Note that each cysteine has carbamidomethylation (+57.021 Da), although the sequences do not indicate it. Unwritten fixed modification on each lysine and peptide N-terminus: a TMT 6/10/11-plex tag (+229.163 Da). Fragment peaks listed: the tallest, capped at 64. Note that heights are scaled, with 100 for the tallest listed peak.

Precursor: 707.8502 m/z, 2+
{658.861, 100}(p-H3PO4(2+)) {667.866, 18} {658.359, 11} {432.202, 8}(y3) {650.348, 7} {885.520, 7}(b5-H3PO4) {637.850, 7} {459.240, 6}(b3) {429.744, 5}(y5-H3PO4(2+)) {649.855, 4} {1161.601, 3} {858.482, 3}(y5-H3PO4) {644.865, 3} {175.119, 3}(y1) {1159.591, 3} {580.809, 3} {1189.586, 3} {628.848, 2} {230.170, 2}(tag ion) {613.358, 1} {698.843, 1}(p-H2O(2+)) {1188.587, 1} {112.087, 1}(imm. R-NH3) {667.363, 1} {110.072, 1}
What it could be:
* GGDKS[Phospho]PCR	0.90
Precursor error: +1.2 ppm; Source protein: AHNAK nucleoprotein (ahnak, F1QZ50); Protein positions: 91-98; Neutral mass: 1413.686 Da; Order not shown by the fragments: G1-D3, K4-S5, P6-C7

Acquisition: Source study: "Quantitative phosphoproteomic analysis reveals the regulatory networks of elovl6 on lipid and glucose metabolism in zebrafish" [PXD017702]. The biological material was derived from Danio rerio. Experimental condition: material: liver; extract: IMAC phosphopeptide enrichment; tmt mix: wild type and elovl6 knockout livers. Proteins were cut into peptides with trypsin. Instrument: Q Exactive Plus; fragmentation: HCD.